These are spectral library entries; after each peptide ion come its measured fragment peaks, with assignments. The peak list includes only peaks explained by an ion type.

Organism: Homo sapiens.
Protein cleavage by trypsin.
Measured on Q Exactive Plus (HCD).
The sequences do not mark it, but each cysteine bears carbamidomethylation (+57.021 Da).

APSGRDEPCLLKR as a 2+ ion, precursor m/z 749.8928
141.10(10) "a2"
157.11(5) "y1-H2O"
158.09(6) "y1-NH3"
169.10(8) "b2"
175.12(100) "y1"
286.19(6) "y2-NH3"
469.25(7) "b5"
584.28(23) "b6"
665.84(7) "y11^2+"
705.87(10) "y12-NH3^2+"
713.32(26) "b7"
740.89(34) "precursor-H2O^2+"
741.38(77) "precursor-NH3^2+"
786.47(37) "y6"
897.49(6) "y7-H2O"
915.51(22) "y7"
1012.52(4) "y8-H2O"
1030.54(10) "y8"
1055.50(4) "a10"
1083.49(6) "b10"
1196.57(10) "b11"
1307.65(5) "b12-NH3"
1313.67(6) "y11-NH3"
1324.67(39) "b12"
Certainty: 99%

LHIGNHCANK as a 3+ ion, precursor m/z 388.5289
129.10(100) "y1-H2O"
130.09(22) "y1-NH3"
133.04(7) "immonium C(cam)"
147.11(25) "y1"
223.16(25) "a2"
251.15(36) "b2"
261.16(6) "y2"
332.19(5) "y3"
350.84(4) "y9^3+"
422.22(5) "int HIGN"
457.22(5) "y8^2+"
492.22(8) "y4"
800.35(4) "y7"
Certainty: 99%

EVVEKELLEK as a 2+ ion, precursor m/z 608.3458
129.10(100) "y1-H2O"
130.09(29) "y1-NH3"
147.11(42) "y1"
201.12(56) "a2"
211.11(9) "b2-H2O"
229.12(31) "b2"
258.15(18) "y2-H2O"
276.16(9) "y2"
310.18(5) "b3-H2O"
389.24(5) "y3"
494.29(8) "y8^2+"
502.33(4) "y4"
599.34(13) "precursor-H2O^2+"
613.36(5) "y5-H2O"
631.37(11) "y5"
696.36(5) "b6-H2O"
759.47(12) "y6"
888.51(13) "y7"
987.58(13) "y8"
Certainty: 99%